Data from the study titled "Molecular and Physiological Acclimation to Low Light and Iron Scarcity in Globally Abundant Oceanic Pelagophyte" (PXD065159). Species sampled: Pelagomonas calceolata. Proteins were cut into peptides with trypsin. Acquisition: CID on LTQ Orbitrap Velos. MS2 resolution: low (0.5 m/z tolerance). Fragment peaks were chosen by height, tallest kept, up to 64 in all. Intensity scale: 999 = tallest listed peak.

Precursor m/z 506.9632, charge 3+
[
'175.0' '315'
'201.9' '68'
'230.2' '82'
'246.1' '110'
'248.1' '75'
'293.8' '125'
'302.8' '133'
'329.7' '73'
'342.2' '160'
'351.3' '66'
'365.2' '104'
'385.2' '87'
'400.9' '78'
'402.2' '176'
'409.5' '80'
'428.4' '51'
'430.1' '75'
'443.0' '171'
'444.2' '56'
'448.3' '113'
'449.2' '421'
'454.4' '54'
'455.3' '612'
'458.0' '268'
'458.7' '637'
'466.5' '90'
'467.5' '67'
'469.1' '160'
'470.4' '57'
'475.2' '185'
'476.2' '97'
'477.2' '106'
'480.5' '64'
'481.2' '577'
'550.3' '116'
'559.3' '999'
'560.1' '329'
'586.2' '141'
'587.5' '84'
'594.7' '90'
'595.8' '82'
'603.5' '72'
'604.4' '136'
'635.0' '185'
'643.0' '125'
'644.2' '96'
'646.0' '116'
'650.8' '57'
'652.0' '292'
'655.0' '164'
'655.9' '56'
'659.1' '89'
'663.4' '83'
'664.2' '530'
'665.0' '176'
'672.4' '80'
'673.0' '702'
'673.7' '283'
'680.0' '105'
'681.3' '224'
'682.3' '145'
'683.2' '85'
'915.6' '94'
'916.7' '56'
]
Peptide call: (tmt)-K(tmt)AAADSDARR
Certainty: 99%
Mods: a TMT 6/10/11-plex tag on the N-terminus and a TMT 6/10/11-plex tag on K1; Elemental formula: C57[13C]8H113N19[15N]2O20; Calculated mass: 1517.8680 Da; Precursor mass error: -0.1 ppm; Backbone bonds with an ion: 7 of 9; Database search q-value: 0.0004; Precursor neutral mass: 1517.868 Da; Order taken from the database: S6-D7, A8-R9
Assignments:
[
'175.0' '315' = y(1)
'201.9' '68' = ?
'230.2' '82' = ?
'246.1' '110' = ?
'248.1' '75' = ?
'293.8' '125' = ?
'302.8' '133' = y(5)^2
'329.7' '73' = b(2)^2
'342.2' '160' = ?
'351.3' '66' = y(6)-H2O^2
'365.2' '104' = b(3)^2
'385.2' '87' = y(3)-NH3
'400.9' '78' = b(4)^2
'402.2' '176' = y(3)
'409.5' '80' = ?
'428.4' '51' = ?
'430.1' '75' = ?
'443.0' '171' = ?
'444.2' '56' = ?
'448.3' '113' = ?
'449.2' '421' = b(9)^3 or b(5)-H2O^2
'454.4' '54' = ?
'455.3' '612' = ?
'458.0' '268' = ?
'458.7' '637' = b(5)^2
'466.5' '90' = ?
'467.5' '67' = ?
'469.1' '160' = ?
'470.4' '57' = ?
'475.2' '185' = ?
'476.2' '97' = ?
'477.2' '106' = ?
'480.5' '64' = ?
'481.2' '577' = ?
'550.3' '116' = b(7)-H2O^2
'559.3' '999' = b(7)^2 or a(1)
'560.1' '329' = ?
'586.2' '141' = ?
'587.5' '84' = b(1)
'594.7' '90' = ?
'595.8' '82' = ?
'603.5' '72' = ?
'604.4' '136' = y(5)
'635.0' '185' = ?
'643.0' '125' = ?
'644.2' '96' = ?
'646.0' '116' = ?
'650.8' '57' = ?
'652.0' '292' = ?
'655.0' '164' = ?
'655.9' '56' = ?
'659.1' '89' = ?
'663.4' '83' = ?
'664.2' '530' = b(9)-H2O^2
'665.0' '176' = ?
'672.4' '80' = ?
'673.0' '702' = b(9)^2
'673.7' '283' = ?
'680.0' '105' = ?
'681.3' '224' = ?
'682.3' '145' = ?
'683.2' '85' = ?
'915.6' '94' = b(5)
'916.7' '56' = b(5) iso1
]